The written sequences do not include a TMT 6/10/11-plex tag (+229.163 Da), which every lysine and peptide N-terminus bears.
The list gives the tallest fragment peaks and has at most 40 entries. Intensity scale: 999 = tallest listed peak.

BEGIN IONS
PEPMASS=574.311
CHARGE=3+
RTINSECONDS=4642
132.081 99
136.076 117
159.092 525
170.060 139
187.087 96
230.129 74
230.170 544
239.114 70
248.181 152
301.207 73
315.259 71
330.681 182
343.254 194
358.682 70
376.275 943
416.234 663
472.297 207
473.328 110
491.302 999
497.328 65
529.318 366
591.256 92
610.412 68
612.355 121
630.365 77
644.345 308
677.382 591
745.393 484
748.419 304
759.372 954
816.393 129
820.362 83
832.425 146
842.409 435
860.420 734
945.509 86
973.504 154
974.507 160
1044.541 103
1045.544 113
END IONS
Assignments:
mz,ion
376.275,y1
491.302,y2
677.382,y3
748.419,y4
343.254,b1
472.297,b2
529.318,b3
644.345,b4
759.372,b5
860.420,b6
973.504,b7
1044.541,b8
330.681,y3-NH3(2+)
842.409,b6-H2O
315.259,a1
832.425,a6
945.509,a7
159.092,Imm-W
230.170,tag ion
974.507,b7+i
1045.544,b8+i
Proposed peptides:
1. LEGDDTLAWDK [0.99]
Modified residues: only the fixed ones | Calculated monoisotopic mass: 1719.9085 Da | Bond coverage: 10 of 10 | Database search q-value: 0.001 | Taxon: Drosophila melanogaster | Order taken from the database: none

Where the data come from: Origin (species): Drosophila melanogaster. Conditions of this sample: run type: fraction series; strain: w1118; material: thorax (skeletal muscle), male; mixed conditions: age 1 week and 8 weeks; fraction: 8. The proteins were cleaved with trypsin. The fragmentation method was HCD, and the measurements were made on Orbitrap Fusion.